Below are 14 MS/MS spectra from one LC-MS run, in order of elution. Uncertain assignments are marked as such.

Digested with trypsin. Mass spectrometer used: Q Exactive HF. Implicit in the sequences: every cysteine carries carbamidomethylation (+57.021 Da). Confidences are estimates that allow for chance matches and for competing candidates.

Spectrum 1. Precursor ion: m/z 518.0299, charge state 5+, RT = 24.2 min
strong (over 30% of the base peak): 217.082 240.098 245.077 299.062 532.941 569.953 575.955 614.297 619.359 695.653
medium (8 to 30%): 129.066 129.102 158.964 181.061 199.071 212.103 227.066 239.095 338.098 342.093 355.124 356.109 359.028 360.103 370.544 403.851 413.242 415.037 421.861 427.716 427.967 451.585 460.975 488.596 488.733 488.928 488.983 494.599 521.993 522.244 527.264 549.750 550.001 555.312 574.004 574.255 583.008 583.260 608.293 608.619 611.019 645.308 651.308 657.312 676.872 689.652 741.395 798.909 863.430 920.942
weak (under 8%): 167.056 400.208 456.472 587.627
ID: none found

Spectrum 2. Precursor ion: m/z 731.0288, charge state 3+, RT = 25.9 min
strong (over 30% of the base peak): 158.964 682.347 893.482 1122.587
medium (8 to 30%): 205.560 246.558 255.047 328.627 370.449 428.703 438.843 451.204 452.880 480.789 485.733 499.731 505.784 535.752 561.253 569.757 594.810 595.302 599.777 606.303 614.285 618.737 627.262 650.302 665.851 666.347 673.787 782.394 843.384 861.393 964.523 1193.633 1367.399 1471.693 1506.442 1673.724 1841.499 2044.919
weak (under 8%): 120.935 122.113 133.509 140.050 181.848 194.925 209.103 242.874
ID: GAAGGHTATHHASAAPARPQPVE
Match confidence: very likely
Precursor mass error: -1.5 ppm | Backbone bonds with an ion: 6 of 22 | Stretches of unproven order: G1-H6, T7-H10, S13-A14, P16-E23
Marked peaks:
mz,ion
893.482,y(8)
964.523,y(9) +A
1122.587,y(11) +SA
1193.633,y(12) +A
665.851,y(13)^2 +H
451.204,b(6)
861.393,b(10)
499.731,b(11)^2 +H
614.285,b(14)^2 +ASA
843.384,b(10)-H2O
569.757,b(13)-H2O^2
666.347,y(13)^2 M+1

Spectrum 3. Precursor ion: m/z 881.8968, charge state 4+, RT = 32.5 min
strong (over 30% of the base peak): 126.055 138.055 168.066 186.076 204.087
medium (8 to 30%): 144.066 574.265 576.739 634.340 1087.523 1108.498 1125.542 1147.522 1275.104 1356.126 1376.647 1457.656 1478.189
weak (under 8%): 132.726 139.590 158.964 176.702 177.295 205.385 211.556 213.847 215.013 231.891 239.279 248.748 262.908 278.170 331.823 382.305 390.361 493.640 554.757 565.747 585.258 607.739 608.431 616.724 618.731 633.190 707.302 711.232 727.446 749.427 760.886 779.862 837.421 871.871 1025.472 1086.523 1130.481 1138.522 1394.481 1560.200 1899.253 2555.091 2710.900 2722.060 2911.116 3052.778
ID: no reliable match

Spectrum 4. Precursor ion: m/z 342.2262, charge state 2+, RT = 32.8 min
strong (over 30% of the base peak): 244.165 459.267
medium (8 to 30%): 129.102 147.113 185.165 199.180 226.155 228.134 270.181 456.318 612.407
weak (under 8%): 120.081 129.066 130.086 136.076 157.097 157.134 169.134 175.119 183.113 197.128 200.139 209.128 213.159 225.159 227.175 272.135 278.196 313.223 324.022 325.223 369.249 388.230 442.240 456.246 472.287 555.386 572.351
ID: AGVIVPK
Match confidence: likely
Marked peaks:
mz,ion
147.113,y(1) +K
244.165,y(2) +P
456.318,y(4) +IV
555.386,y(5) +V
278.196,y(5)^2
612.407,y(6) +G
129.066,b(2) +AG
228.134,b(3) +V
129.102,y(1)-H2O
130.086,y(1)-NH3
226.155,y(2)-H2O
325.223,y(3)-H2O
200.139,a(3)
157.097,internal GV
169.134,internal VP-CO
185.165,internal VI-CO
197.128,internal VP
213.159,internal VI
270.181,internal GVI
369.249,internal GVIV

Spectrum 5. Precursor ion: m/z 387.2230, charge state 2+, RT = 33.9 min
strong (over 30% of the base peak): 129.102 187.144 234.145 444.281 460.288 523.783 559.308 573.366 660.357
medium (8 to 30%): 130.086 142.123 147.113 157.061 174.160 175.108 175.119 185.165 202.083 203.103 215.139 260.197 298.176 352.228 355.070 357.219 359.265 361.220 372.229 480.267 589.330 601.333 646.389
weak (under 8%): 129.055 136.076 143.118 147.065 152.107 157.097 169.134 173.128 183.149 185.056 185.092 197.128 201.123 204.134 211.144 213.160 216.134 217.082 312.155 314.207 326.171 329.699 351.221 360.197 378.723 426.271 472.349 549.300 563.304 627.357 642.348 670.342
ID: LTDPISK
Match confidence: very likely
Precursor mass error: -2.1 ppm | Backbone bonds with an ion: 5 of 6 | Stretches of unproven order: P4-I5
Marked peaks:
mz,ion
147.113,y(1) +K
234.145,y(2) +S
444.281,y(4) +PI
559.308,y(5) +D
660.357,y(6) +T
215.139,b(2) +LT
129.102,y(1)-H2O
130.086,y(1)-NH3
216.134,y(2)-H2O
426.271,y(4)-H2O
642.348,y(6)-H2O
197.128,b(2)-H2O
312.155,b(3)-H2O
187.144,a(2)
298.176,internal PIS
326.171,internal DPI

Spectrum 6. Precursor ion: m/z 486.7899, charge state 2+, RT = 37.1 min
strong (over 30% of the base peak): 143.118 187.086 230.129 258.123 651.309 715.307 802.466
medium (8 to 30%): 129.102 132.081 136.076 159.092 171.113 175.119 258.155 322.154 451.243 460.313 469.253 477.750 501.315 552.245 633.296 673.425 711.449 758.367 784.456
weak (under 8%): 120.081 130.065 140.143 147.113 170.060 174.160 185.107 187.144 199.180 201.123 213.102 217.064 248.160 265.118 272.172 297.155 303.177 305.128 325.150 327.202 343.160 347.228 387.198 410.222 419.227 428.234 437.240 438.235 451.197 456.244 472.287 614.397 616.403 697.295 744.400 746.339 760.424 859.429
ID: AVEGGVLVTK
Match confidence: near certain
Precursor mass error: +0.1 ppm | Backbone bonds with an ion: 7 of 9 | Stretches of unproven order: A1-V2, G5-V6
Marked peaks:
mz,ion
147.113,y(1) +K
248.160,y(2) +T
347.228,y(3) +V
460.313,y(4) +L
616.403,y(6) +GV
673.425,y(7) +G
802.466,y(8) +E
171.113,b(2) +AV
129.102,y(1)-H2O
784.456,y(8)-H2O
143.118,a(2)

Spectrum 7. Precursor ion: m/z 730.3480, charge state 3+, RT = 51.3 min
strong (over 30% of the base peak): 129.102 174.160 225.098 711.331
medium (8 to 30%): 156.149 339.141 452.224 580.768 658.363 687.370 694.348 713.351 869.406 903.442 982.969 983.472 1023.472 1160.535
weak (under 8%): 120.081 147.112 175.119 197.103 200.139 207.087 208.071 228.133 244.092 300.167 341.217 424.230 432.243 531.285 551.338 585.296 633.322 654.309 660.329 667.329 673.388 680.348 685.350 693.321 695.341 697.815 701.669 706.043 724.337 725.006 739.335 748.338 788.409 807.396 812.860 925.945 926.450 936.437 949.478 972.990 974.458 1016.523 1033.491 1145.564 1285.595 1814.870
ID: unknown

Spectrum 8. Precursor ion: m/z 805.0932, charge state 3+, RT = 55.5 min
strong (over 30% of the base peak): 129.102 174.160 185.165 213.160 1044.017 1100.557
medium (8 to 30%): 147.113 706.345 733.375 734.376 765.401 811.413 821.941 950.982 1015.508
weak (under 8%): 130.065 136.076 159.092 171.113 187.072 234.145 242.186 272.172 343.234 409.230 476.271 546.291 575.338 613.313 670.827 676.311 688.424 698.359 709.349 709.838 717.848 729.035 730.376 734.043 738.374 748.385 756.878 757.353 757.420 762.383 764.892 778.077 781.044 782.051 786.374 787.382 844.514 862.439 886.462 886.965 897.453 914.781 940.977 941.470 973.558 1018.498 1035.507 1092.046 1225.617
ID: no reliable match

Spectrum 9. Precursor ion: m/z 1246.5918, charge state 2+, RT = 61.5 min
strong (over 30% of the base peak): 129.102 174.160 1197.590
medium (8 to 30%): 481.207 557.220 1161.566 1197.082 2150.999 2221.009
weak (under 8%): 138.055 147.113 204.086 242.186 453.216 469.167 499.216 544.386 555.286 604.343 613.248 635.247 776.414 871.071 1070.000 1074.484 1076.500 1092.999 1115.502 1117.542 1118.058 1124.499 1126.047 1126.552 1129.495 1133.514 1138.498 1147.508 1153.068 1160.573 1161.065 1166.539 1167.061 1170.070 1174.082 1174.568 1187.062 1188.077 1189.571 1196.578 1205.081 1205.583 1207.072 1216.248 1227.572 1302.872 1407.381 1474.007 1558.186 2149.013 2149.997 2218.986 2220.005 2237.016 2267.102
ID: not identified

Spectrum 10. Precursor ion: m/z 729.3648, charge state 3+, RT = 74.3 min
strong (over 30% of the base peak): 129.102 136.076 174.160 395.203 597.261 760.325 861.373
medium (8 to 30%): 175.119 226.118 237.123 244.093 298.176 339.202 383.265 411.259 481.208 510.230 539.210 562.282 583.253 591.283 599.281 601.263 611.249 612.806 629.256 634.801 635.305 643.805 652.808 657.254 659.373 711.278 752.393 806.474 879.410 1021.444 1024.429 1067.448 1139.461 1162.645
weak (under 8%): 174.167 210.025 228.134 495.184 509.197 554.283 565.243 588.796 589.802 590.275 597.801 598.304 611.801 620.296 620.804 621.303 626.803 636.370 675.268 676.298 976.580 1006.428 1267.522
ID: no peptide assigned

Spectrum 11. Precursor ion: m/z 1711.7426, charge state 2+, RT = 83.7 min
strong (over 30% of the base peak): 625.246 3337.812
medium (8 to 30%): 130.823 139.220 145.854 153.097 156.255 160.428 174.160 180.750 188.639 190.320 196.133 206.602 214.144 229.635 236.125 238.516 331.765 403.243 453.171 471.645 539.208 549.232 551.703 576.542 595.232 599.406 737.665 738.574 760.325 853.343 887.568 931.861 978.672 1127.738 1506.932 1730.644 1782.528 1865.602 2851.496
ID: not identified

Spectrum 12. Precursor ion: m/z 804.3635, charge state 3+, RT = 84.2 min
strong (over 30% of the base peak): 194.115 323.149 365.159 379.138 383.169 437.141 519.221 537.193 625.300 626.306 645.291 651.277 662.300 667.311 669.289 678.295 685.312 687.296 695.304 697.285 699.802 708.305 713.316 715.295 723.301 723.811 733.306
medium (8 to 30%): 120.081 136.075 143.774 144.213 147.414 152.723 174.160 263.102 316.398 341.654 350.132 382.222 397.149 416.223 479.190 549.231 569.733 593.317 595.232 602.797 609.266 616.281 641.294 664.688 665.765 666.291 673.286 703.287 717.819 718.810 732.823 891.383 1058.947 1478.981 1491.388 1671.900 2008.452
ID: no confident match

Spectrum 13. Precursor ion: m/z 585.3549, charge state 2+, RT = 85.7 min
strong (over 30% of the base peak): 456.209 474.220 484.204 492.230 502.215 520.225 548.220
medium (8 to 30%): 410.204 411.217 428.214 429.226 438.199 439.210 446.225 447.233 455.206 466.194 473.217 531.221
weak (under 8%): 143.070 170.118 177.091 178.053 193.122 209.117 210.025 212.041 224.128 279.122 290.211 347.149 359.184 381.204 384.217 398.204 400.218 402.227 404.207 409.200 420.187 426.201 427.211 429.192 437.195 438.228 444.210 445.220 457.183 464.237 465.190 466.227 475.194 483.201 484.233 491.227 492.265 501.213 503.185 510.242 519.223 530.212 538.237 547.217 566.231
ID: none found

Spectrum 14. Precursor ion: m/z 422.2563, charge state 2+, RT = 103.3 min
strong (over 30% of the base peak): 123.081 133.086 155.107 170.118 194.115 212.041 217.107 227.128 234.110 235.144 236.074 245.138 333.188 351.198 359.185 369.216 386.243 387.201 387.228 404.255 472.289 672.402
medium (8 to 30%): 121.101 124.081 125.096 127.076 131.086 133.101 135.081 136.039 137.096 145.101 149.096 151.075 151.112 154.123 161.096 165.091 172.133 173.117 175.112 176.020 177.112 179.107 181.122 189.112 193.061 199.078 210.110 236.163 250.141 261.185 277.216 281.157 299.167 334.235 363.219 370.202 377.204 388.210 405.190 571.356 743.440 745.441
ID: unknown